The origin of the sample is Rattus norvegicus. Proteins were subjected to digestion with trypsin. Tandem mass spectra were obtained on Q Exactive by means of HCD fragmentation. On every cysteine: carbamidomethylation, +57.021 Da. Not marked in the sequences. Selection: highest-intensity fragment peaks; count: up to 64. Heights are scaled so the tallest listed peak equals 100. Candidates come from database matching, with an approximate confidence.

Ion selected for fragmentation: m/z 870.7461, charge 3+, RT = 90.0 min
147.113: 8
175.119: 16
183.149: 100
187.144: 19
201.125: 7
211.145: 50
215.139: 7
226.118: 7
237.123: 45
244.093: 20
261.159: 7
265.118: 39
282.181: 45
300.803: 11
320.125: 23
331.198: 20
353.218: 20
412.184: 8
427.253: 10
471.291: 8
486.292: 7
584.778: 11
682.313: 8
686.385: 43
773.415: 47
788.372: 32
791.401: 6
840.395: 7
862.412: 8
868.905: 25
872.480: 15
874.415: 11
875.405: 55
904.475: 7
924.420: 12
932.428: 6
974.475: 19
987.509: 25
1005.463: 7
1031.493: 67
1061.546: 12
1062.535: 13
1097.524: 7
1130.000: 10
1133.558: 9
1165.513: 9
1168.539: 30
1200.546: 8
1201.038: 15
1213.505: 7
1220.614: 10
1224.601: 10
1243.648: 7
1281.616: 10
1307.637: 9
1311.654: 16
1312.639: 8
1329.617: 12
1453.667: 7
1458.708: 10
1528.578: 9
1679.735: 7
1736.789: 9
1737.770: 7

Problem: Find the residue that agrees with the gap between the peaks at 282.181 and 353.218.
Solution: Between the peaks lies a gap of 71.037, matching alanine (A), for which the residue mass is 71.037.

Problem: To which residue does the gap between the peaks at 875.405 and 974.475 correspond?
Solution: A difference of 99.070 is observed; it matches valine (V), residue mass 99.068.

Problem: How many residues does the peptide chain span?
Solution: Number of residues: 25.

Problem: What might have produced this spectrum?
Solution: PIAATM(+15.99)CIGPEGDLHGVSPGECAVR 99%

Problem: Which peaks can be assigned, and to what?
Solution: y1 at 175.119, a2 at 183.149, b2 at 211.145, b3 at 282.181, b4 at 353.218, y11 2+ at 584.778, y7 at 788.372, y16 2+ at 840.395, y17 2+ at 868.905, b8 at 874.415, y8 at 875.405, y9 at 974.475, y19 2+ at 1005.463, y10 at 1031.493, y23-CH4SO 2+ at 1168.539, y23 2+ at 1200.546, y23 2+ M+1 at 1201.038, y17 at 1736.789

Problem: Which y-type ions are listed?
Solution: y1, y7, y8, y9, y10, y11, y16, y17, y19 and y23.

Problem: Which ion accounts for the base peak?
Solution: The signal at m/z 183.149 is annotated a2: the first 2 residues (PI), charge 1+, minus CO.